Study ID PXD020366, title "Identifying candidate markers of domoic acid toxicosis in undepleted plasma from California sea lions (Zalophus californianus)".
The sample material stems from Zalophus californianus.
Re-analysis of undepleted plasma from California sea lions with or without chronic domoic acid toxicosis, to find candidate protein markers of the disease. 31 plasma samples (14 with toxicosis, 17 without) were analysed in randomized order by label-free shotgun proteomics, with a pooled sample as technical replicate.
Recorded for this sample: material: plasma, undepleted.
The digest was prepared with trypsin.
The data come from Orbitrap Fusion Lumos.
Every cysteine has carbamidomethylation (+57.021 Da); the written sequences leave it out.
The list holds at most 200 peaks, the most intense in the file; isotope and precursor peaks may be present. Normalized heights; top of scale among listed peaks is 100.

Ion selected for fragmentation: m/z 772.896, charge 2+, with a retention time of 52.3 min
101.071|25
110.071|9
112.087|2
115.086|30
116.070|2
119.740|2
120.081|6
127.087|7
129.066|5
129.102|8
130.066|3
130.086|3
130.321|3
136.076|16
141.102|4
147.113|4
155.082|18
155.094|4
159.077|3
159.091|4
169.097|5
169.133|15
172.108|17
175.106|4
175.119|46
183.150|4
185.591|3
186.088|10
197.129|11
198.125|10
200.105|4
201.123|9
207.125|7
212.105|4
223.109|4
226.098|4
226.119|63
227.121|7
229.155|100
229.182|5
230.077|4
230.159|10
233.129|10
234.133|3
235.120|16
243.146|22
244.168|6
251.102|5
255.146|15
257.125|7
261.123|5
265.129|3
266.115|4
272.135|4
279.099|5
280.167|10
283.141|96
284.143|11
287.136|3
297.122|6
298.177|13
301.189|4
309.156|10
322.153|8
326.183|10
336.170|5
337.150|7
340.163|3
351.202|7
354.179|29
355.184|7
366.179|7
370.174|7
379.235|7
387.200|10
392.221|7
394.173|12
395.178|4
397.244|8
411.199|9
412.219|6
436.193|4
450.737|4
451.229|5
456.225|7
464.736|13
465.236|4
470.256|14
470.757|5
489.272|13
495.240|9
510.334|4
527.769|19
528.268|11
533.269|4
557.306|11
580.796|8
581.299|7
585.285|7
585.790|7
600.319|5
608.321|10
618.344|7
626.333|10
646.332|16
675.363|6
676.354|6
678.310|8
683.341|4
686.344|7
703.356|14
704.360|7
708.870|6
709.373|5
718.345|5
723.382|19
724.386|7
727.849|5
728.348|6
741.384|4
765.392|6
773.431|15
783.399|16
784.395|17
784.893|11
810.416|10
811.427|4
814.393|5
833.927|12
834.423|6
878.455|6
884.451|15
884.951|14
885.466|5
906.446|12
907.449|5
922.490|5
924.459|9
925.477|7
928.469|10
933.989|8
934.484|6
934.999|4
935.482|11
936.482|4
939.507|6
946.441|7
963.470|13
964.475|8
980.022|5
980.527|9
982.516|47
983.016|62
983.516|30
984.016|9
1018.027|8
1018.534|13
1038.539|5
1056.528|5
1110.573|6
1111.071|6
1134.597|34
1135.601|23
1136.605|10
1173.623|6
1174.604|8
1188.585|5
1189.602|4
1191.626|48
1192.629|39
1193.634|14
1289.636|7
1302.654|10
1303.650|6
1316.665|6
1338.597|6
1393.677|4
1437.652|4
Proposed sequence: AGPQGPLNSPHPYPL
Estimated probability: 99%
Theoretical neutral mass: 1543.7783 Da | Share of listed intensity explained: 40% | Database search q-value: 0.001 | Protein's organism: Zalophus californianus | Order taken from the database: A1-G2, P6-L7, P14-L15
Identified fragments:
y2 229.155
y3 392.221
y4 489.272
y5 626.333
y6 723.382
y7 810.416
y8 924.459
y10 1134.597
y11 1191.626
y13 2+ 708.870
b2 129.066
b3 226.119
b4 354.179
b5 411.199
b11 1056.528
y8-H2O 906.446
y12-NH3 1302.654
b4-H2O 336.170
b4-NH3 337.150
b5-NH3 394.173
a2 101.071
a3 198.125
a4 326.183
int GPQ 283.141
int SPH 322.153
int GPQG 340.163
int PLNS 412.219
int NSPH 436.193
int PLNSPH 646.332
imm. H 110.071
imm. Y 136.076
b3 iso1 227.121
y2 iso1 230.159
int GPQ iso1 284.143
b4 iso1 355.184
b5-NH3 iso1 395.178
y13 2+ iso1 709.373
y6 iso1 724.386
y8-H2O iso1 907.449
y10 iso1 1135.601
y10 iso2 1136.605
y11 iso1 1192.629
y11 iso2 1193.634
y12-NH3 iso1 1303.650